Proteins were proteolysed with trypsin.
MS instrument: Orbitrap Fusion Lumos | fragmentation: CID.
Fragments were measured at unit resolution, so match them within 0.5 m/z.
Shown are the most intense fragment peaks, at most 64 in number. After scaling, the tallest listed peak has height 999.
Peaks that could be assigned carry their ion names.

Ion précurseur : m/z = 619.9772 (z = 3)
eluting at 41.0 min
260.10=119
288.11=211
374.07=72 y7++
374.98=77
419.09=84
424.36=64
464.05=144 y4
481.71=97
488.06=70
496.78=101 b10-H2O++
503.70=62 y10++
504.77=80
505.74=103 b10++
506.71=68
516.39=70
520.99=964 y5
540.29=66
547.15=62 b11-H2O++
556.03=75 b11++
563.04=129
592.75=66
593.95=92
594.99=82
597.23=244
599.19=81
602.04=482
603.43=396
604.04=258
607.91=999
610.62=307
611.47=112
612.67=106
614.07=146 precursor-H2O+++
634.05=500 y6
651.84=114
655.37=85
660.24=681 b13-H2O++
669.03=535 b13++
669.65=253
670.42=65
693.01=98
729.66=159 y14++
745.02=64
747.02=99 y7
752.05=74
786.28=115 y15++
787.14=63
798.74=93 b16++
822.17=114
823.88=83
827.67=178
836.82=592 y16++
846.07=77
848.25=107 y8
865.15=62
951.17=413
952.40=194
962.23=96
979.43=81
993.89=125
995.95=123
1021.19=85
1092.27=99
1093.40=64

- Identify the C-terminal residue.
  Lysine, i.e. K.

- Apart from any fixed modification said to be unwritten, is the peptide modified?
  Negative.

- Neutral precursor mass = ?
  1856.910 Da = 3 × (m/z − 1.00728).

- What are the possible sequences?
  GQTLVHTDGTTLLGSDDK
Confidence: 0.99
Other candidates: none close

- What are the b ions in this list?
  b10, b11, b13 and b16.

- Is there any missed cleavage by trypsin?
  Missed sites: 0.

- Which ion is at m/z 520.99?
  The identity of the m/z 520.99 peak is y5: the last 5 residues (GSDDK), charge 1+.